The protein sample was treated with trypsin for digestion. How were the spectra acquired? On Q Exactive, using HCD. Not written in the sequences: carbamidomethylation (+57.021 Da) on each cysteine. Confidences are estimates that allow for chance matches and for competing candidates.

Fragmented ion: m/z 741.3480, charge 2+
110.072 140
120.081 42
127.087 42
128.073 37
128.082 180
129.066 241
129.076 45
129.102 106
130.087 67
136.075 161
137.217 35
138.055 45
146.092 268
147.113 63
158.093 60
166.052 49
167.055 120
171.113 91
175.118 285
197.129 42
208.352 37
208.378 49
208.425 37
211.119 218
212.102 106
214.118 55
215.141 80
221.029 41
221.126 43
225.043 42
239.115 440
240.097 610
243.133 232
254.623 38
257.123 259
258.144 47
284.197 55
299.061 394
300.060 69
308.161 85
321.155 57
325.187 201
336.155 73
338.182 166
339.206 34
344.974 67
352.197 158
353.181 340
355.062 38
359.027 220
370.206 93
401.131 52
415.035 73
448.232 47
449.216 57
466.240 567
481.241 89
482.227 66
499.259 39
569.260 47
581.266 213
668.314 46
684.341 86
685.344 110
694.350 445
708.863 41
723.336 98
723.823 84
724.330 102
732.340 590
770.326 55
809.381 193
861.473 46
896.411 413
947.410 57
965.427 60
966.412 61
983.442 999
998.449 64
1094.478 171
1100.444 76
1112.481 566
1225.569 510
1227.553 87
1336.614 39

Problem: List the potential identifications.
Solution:
1) QQLESSDLDQYR (99%)

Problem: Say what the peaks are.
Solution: y8 (983.442) | b2-NH3 (240.097) | prec-H2O^2+ (732.340) | y3 (466.240) | y9 (1112.481) | y10 (1225.569) | y5 (694.350) | b2-H2O (239.115) | y7 (896.411) | b3-NH3 (353.181) | y1 (175.118) | b2 (257.123) | int. LE (243.133) | y4 (581.266) | y6 (809.381) | y9-H2O (1094.478) | y2 (338.182) | immonium Y (136.075) | b3-H2O (352.197) | b3 (370.206) | b4-H2O (481.241) | int. LE-CO (215.141) | b4-NH3 (482.227) | b9-H2O (998.449) | y8-NH3 (966.412) | y1-NH3 (158.093) | y8-H2O (965.427) | y3-NH3 (449.216) | y2-NH3 (321.155) | b7-H2O (770.326) | y3-H2O (448.232) | b5-NH3 (569.260) | y11-H2O^2+ (668.314) | y11-NH3 (1336.614)